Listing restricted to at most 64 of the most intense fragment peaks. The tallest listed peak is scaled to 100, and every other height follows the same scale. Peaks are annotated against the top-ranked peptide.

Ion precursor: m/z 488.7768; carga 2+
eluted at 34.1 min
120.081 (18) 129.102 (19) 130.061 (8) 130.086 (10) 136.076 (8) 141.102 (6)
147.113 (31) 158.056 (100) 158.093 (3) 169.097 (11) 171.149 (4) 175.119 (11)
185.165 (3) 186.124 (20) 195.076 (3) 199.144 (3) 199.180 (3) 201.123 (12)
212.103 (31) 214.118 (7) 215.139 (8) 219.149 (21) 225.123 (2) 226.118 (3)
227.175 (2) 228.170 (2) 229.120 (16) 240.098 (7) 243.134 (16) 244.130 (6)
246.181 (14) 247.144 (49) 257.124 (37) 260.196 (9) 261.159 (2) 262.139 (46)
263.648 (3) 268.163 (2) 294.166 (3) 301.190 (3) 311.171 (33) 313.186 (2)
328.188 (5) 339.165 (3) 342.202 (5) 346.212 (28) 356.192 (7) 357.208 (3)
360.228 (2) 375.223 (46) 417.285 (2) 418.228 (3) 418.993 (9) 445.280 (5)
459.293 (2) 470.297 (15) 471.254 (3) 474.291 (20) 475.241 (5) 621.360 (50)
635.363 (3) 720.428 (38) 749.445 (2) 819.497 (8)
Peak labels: 147.11 y1 +K, 262.14 y2 +D, 375.22 y3 +I, 474.29 y4 +V, 621.36 y5 +F, 720.43 y6 +V, 819.50 y7 +V, 158.06 b1 +(carb)-N, 257.12 b2 +V, 356.19 b3 +V, 129.10 y1-H2O, 130.09 y1-NH3, 244.13 y2-H2O, 357.21 y3-H2O, 240.10 b2-NH3, 339.17 b3-NH3, 130.06 a1, 171.15 internal VV-CO, 199.14 internal VV, 201.12 internal ID-CO, 219.15 internal VF-CO, 229.12 internal ID, 247.14 internal VF, 328.19 internal VID, 346.21 internal VVF, 360.23 internal FVI, 445.28 internal VVFV, 459.29 internal VFVI, 120.08 Imm-F
Call: (carb)-NVVFVIDK (prob. 0.85)
Modifications: carbamylation on the N-terminus; Elemental formula: C45H73N11O13; Precursor mass error: +0.1 ppm; Intensity explained: 70%; Bonds covered: 7 of 7; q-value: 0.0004; Observed mass: 975.539 Da

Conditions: The sample derives from Homo sapiens. Serum diluted in 8 M urea, reduced (DTT), alkylated (IAA), trypsin digested, SepPak desalted; 500 ng on EASY-nLC 1200 with 40 cm C18 column, Q Exactive HF, data-dependent top-15 HCD. Recorded for this sample: material: serum; clinical group: HLA-conferred type 1 diabetes risk; time: time of delivery. Digestion protease: trypsin. The mass spectrometer used was Q Exactive HF, with HCD as the fragmentation method.